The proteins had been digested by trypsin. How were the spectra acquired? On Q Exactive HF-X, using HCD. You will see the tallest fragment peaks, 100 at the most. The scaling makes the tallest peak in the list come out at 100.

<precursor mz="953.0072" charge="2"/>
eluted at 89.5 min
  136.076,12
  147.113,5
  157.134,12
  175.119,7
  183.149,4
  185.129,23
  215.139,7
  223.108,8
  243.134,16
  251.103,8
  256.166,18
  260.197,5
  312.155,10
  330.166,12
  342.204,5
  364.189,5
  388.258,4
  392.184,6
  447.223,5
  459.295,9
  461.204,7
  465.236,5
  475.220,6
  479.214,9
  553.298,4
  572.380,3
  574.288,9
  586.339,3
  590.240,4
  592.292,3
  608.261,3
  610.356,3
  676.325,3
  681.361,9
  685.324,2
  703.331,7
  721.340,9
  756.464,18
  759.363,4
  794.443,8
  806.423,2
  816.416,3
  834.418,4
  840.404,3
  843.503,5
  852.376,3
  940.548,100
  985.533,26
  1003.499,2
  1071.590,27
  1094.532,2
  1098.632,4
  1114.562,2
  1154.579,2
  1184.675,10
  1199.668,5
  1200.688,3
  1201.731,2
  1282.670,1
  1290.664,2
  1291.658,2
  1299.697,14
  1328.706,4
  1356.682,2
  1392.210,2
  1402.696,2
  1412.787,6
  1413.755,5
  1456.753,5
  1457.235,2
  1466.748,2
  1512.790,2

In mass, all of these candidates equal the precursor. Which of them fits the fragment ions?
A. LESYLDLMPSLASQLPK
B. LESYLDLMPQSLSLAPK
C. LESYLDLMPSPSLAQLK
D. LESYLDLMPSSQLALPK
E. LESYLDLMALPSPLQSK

Answer: C, LESYLDLMPSPSLAQLK.

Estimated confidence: 99%
Fragment matches:
imm(Y) 136.076
y1 147.113
LA-CO internal 157.134
LA internal 185.129
a2 215.139
SY-CO internal 223.108
b2 243.134
SY internal 251.103
y2 260.197
b3-H2O 312.155
b3 330.166
LDL internal 342.204
SYL internal 364.189
y3 388.258
YLD internal 392.184
y4 459.295
b4-H2O 475.220
SYLD internal 479.214
PSPSLA internal 553.298
y5 572.380
PSLAQL internal 610.356
b6-H2O 703.331
b6 721.340
y7 756.464
b7-H2O 816.416
b7 834.418
y8 843.503
y9 940.548
y10 1071.590
y11 1184.675
y12-NH3 1282.670
y12 1299.697
y13 1412.787